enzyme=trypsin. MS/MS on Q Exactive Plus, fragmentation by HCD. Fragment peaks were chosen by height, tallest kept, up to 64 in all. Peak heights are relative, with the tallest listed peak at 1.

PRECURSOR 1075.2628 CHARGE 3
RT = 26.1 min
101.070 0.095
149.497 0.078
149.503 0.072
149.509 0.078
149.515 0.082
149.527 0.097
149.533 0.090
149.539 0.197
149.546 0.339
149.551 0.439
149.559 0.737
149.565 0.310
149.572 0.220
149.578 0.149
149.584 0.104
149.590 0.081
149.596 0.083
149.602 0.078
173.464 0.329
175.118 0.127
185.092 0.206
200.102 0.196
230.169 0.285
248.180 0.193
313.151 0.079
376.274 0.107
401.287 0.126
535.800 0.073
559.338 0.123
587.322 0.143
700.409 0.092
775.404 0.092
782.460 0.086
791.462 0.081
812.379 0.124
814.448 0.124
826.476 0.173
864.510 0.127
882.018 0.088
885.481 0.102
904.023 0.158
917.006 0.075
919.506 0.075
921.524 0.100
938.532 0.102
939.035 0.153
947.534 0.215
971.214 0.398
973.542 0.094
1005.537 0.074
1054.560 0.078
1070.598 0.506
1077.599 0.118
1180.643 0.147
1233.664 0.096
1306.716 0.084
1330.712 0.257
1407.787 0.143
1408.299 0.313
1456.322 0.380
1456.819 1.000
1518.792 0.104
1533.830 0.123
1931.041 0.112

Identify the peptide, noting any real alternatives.
(+42.01)-AAQPPK(+229.16)PRPPPPVTTSPYPFAAAPDIIR [firm, 99%]

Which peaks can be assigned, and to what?
- y1, 175.118
- y3, 401.287
- y8, 826.476
- y9, 973.542
- y10, 1070.598
- y10^2, 535.800
- y11, 1233.664
- y12, 1330.712
- y14, 1518.792
- y19^2, 1005.537
- y22^2, 1180.643
- y24^2, 1407.787
- y25^2, 1456.322
- y25^3, 971.214
- b2, 185.092
- b3, 313.151
- b6, 864.510
- b8^2, 559.338
- b15^2, 904.023
- b16^2, 947.534
- b18^2, 1077.599
- b16-18^2, 938.532
- b16-17^2, 939.035
- imm(Q), 101.070
- whole tag, 230.169
- y24^2 isotope, 1408.299
- y25^2 isotope, 1456.819